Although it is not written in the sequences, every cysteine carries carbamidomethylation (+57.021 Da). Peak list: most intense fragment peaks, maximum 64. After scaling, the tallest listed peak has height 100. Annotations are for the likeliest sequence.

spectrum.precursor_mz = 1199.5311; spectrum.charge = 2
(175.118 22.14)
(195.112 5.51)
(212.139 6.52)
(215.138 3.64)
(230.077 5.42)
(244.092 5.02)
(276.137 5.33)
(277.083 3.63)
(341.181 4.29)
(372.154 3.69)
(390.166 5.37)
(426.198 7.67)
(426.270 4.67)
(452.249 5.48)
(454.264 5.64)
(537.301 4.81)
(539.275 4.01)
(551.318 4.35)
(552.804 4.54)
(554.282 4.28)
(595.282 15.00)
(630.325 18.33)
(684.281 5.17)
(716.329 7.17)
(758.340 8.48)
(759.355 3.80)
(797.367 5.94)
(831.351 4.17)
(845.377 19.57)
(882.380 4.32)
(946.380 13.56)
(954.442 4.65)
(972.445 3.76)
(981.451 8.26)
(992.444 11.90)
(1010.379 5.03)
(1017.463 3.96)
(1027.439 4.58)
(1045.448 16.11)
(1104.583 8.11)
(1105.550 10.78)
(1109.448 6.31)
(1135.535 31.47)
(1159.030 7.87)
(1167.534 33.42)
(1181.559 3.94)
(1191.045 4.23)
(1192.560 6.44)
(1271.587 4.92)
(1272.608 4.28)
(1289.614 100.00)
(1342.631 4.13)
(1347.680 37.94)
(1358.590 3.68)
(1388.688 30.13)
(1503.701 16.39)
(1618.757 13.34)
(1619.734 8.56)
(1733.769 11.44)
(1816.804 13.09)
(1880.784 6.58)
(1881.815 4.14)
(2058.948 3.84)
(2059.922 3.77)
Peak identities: y1 (175.118), y5 (595.282), y6 (758.340), y7 (845.377), y8 (992.444), y10 (1192.560), y11 (1289.614), y12 (1388.688), y13 (1503.701), y15 (1733.769), y16 (1880.784), b2 (276.137), b8 (1010.379), b9 (1109.448), y16-CH4SO (1816.804), b2-CH4SO (212.139), b3-CH4SO (341.181), b4-CH4SO (454.264), b6-CH4SO (716.329), b7-CH4SO (831.351), b8-CH4SO (946.380), b9-CH4SO (1045.448), prec-CH4SO 2+ (1167.534), int. M[Oxidation]E (277.083), int. M[Oxidation]EI (390.166)
Proposed sequence: KM[Oxidation]EIM[Oxidation]DDDVPSLFSYGFTDR
Match confidence: almost certain
Calculated mass: 2397.0505 Da | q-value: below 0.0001 | Protein's organism: Danio rerio

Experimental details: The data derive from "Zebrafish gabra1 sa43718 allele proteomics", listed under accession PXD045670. Material from Danio rerio was analysed. TCA precipitation, PreOmics iST tryptic digestion, C18 nanoLC (180 min gradient), Q Exactive Plus DDA top10 positive mode, label-free spectral counts. The protease used was trypsin.